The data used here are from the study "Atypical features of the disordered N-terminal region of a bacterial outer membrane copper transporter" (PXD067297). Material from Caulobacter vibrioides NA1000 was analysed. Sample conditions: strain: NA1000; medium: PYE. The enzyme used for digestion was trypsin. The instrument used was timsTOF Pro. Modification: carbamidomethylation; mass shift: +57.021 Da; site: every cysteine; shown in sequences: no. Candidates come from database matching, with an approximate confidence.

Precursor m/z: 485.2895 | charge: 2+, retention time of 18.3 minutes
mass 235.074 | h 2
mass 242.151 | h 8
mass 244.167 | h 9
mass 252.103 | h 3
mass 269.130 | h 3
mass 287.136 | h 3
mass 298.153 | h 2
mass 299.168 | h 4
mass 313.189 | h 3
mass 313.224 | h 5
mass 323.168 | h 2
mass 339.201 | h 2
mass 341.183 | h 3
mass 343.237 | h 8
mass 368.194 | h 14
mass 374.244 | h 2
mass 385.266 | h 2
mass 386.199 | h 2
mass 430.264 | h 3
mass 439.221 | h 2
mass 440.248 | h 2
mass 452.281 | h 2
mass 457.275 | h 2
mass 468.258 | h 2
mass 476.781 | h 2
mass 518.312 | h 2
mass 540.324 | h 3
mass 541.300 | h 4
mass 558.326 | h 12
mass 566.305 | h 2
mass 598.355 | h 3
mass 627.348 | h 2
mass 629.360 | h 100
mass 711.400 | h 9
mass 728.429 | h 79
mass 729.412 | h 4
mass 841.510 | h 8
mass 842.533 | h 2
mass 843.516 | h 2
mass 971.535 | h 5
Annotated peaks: 244.167 y2 +PK; 343.237 y3 +V; 430.264 y4 +S; 558.326 y5 +Q; 629.360 y6 +A; 728.429 y7 +V; 841.510 y8 +I; 242.151 b3 +GAI; 540.324 b6 +VAQ; 627.348 b7 +S; 541.300 y5-17; 711.400 y7-17; 476.781 precursor-17(2+); 287.136 internal-AQS
Putative peptide: GAIVAQSVPK 0.99
Modifications: none
Formula: C43H76N12O13
Error: -1.1 ppm
Intensity explained: 75%
Cleavages seen: 7 of 9
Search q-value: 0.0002
Protein match: TonB-dependent receptor (CCNA_00210, A0A0H3C4Q2)
Organism: Caulobacter vibrioides
Measured neutral mass: 968.564 Da
Peptide ends: one end was not made by the enzyme
Order not fixed by the main ion series: G1-A2, P9-K10